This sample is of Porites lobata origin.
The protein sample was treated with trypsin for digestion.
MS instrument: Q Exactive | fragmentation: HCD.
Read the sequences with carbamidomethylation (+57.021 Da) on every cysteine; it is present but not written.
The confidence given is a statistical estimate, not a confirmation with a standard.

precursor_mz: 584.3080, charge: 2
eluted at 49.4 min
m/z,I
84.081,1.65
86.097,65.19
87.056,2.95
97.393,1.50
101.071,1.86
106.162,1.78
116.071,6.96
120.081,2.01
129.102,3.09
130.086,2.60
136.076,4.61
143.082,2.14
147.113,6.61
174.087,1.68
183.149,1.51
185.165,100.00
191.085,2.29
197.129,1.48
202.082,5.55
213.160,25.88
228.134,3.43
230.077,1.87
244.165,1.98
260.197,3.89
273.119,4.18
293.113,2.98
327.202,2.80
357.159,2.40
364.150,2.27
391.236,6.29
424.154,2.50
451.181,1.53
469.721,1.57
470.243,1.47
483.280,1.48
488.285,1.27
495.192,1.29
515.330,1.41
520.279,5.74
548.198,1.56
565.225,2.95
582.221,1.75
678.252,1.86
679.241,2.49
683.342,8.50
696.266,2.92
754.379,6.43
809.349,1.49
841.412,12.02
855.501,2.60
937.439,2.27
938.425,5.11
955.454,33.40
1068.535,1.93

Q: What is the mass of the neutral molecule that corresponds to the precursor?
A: 1166.601 Da, from (m/z − 1.00728) × 2.

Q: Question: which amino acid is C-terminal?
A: Lysine, K.

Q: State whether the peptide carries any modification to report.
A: No.

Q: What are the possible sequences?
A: VINSAYEMIK
Confidence: 99%

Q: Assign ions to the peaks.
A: 84.081 K-NH3 immonium, 86.097 L/I immonium, 87.056 N immonium, 129.102 y1-H2O, 130.086 y1-NH3, 136.076 Y immonium, 147.113 y1, 174.087 int(NS-CO), 185.165 a2, 202.082 int(NS), 213.160 b2, 228.134 int(IN), 260.197 y2, 273.119 int(NSA), 293.113 int(YE), 327.202 b3, 364.150 int(AYE), 391.236 y3, 424.154 int(YEM), 451.181 int(SAYE), 469.721 y8-NH3^2, 495.192 int(AYEM), 520.279 y4, 683.342 y5, 754.379 y6, 841.412 y7, 937.439 y8-H2O, 938.425 y8-NH3, 955.454 y8, 1068.535 y9

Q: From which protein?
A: L-lactate dehydrogenase (PLOB_00032864, A0ABN8NYQ7), residues 235 to 244.

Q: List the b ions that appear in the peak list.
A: b2 and b3.